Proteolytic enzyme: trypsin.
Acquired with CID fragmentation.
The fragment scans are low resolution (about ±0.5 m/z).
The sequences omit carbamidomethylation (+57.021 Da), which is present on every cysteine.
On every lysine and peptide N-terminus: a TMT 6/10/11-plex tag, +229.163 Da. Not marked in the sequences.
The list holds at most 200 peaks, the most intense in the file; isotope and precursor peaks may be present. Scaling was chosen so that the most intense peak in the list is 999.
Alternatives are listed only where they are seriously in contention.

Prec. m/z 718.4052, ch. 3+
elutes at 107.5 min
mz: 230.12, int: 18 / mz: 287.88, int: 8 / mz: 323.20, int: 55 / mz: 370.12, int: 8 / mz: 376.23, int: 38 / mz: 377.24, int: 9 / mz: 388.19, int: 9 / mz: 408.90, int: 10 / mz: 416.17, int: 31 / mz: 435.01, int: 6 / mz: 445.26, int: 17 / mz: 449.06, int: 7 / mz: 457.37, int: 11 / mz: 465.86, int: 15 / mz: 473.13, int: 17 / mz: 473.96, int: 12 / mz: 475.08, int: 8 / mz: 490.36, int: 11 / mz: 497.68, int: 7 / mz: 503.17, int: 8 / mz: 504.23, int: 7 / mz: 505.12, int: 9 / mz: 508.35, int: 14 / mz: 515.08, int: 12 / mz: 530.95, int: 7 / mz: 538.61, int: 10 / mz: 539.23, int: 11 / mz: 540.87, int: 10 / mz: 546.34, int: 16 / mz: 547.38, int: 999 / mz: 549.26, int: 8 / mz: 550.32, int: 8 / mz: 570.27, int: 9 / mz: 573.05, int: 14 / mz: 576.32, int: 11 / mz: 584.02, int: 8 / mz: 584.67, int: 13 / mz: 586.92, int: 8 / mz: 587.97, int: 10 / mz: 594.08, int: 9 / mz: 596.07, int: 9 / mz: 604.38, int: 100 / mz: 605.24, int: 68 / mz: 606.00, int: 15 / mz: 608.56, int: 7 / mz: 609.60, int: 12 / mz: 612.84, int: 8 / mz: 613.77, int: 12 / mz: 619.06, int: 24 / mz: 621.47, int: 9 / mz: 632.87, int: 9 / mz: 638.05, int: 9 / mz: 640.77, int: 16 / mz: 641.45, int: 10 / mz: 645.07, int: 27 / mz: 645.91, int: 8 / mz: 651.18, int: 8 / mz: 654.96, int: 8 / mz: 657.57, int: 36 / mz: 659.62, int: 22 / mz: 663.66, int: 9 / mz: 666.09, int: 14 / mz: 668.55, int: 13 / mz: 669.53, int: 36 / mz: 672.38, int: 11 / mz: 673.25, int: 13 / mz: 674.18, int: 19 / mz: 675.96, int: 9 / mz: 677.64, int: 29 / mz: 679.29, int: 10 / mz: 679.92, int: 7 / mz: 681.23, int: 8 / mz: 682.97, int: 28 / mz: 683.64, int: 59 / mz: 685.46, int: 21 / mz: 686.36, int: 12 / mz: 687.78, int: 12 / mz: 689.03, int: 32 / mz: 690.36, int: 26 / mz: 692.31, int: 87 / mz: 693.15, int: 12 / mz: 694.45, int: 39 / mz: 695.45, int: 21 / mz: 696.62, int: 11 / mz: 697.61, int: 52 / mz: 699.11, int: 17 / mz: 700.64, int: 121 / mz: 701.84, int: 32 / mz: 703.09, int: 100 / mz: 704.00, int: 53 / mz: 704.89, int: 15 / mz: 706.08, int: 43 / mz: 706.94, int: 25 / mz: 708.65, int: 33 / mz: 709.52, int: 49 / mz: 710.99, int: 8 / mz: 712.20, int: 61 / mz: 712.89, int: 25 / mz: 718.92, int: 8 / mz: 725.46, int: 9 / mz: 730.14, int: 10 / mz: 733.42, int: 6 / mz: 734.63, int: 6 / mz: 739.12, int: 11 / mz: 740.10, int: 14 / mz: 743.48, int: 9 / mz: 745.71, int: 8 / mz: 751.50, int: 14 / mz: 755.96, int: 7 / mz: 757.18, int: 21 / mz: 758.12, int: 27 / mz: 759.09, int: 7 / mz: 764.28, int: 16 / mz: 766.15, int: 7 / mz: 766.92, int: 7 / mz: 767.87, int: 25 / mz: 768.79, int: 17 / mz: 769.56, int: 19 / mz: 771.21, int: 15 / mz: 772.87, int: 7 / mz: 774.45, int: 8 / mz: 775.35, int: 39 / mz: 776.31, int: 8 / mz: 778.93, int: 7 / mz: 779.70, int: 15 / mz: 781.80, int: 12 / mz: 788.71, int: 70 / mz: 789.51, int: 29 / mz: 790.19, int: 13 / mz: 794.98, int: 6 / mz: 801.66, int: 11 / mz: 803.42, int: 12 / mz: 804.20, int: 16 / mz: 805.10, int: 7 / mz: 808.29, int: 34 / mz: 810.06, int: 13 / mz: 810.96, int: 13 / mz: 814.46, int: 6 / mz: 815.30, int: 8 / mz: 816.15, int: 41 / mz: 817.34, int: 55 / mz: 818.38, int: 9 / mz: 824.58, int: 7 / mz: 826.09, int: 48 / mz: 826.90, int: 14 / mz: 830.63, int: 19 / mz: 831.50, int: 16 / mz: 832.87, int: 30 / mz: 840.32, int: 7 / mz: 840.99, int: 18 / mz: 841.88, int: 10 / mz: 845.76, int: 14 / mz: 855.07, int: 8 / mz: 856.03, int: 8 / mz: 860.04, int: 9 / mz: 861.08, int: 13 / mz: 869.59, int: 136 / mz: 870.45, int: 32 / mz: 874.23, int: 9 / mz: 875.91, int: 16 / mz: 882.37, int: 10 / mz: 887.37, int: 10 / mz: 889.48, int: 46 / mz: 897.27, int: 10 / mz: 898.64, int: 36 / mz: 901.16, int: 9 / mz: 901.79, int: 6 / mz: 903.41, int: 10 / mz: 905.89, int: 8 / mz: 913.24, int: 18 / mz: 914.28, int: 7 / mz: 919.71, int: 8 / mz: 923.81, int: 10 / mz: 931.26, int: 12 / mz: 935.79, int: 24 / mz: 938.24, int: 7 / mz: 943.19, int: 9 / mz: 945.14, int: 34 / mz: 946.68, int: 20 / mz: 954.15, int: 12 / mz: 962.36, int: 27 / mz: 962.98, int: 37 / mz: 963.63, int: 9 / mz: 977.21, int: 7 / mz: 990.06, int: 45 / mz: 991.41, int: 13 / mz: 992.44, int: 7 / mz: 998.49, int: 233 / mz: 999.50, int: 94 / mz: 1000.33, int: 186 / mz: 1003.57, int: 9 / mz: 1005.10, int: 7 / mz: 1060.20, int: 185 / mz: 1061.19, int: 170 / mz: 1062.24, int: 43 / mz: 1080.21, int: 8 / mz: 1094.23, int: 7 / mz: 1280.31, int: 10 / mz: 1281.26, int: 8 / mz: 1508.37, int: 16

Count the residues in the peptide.
The peptide has 14 residues.

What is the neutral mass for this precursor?
Neutral mass: 2152.194 Da; formula: (m/z − 1.00728) × 3.

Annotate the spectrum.
* 376.23 = y1
* 323.20 = y3++
* 547.38 = y7++
* 669.53 = y9++
* 775.35 = y11++
* 826.09 = y12++
* 869.59 = y13++
* 416.17 = b1
* 604.38 = b3
* 690.36 = b10++
* 889.48 = b13++
* 377.24 = y1 13C

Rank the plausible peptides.
1) WSTLVEDYGVELRK | 98%